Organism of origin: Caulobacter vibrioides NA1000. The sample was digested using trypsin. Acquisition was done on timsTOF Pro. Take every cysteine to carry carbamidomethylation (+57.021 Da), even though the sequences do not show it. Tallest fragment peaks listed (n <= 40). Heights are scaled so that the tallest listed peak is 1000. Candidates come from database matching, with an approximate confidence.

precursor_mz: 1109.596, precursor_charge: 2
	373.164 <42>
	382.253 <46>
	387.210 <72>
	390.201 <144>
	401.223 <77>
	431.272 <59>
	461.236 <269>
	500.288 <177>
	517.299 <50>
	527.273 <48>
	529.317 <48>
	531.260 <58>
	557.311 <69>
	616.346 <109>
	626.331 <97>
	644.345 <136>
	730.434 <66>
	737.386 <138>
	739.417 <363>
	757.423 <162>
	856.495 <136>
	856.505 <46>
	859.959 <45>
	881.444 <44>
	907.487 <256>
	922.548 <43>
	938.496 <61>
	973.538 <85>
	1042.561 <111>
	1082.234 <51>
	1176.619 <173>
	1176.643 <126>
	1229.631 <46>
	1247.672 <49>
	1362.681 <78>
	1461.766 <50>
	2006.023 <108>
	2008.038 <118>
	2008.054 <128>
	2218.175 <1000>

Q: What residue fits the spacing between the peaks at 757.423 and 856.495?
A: Spacing 99.072 -> valine (V), residue mass 99.068.

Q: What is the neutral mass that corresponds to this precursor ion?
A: M = (m/z − 1.00728) × 2 = 2217.177 Da.

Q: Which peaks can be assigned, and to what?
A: 373.164 -> y4-NH3 | 390.201 -> y4 | 401.223 -> b4 | 461.236 -> y5 | 500.288 -> b5 | 529.317 -> a6 | 557.311 -> b6 | 616.346 -> a7 | 626.331 -> b7-H2O | 644.345 -> b7 | 737.386 -> y7 | 739.417 -> b8-H2O | 757.423 -> b8 | 856.495 -> b9 | 859.959 -> y18++ | 907.487 -> y9 | 1042.561 -> b11 | 1176.619 -> y12 | 1229.631 -> y13-H2O | 1247.672 -> y13 | 1362.681 -> y14 | 1461.766 -> y15 | 2006.023 -> y21 | 2218.175 -> prec

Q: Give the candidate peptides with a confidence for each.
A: VIMGVGSIVDAPTAGIYIAN(deam)GAK, 90%

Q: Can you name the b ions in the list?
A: b4, b5, b6, b7, b8, b9 and b11.